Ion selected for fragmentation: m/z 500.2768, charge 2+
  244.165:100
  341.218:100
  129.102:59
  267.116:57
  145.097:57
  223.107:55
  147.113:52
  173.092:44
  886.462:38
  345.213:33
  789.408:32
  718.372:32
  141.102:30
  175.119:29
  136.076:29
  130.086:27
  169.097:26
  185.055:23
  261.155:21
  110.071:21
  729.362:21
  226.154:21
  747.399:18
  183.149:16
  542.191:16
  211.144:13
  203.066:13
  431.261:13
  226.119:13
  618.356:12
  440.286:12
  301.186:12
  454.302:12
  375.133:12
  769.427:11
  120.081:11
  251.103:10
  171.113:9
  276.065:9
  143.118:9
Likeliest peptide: LPASAEGINK - very strong, 99%
Intensity explained: 27%; Backbone bonds with an ion: 6 of 9; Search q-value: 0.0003; Measured neutral mass: 998.539 Da
Fragment annotation:
  244.165:100 = ?
  341.218:100 = ?
  129.102:59 = y1-18
  267.116:57 = ?
  145.097:57 = ?
  223.107:55 = ?
  147.113:52 = y1
  173.092:44 = ?
  886.462:38 = y9
  345.213:33 = ?
  789.408:32 = y8
  718.372:32 = y7
  141.102:30 = ?
  175.119:29 = ?
  136.076:29 = ?
  130.086:27 = y1-17
  169.097:26 = ?
  185.055:23 = ?
  261.155:21 = y2
  110.071:21 = ?
  729.362:21 = ?
  226.154:21 = ?
  747.399:18 = ?
  183.149:16 = a2
  542.191:16 = ?
  211.144:13 = b2
  203.066:13 = ?
  431.261:13 = y4
  226.119:13 = ?
  618.356:12 = ?
  440.286:12 = ?
  301.186:12 = ?
  454.302:12 = ?
  375.133:12 = ?
  769.427:11 = ?
  120.081:11 = ?
  251.103:10 = ?
  171.113:9 = ?
  276.065:9 = ?
  143.118:9 = ?

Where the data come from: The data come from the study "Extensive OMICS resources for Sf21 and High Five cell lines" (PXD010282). Species listed for the study: Spodoptera frugiperda and Trichoplusia ni. Sample details: strain: Sf21; material: cells; extract: tryptic peptides, high pH reversed-phase prefractionated; method: MaxQuant Andromeda peak list, HCD FTMS. The peptides result from digestion with trypsin. Fragment m/z values are singly charged equivalents where a charge could be assigned, and as recorded otherwise.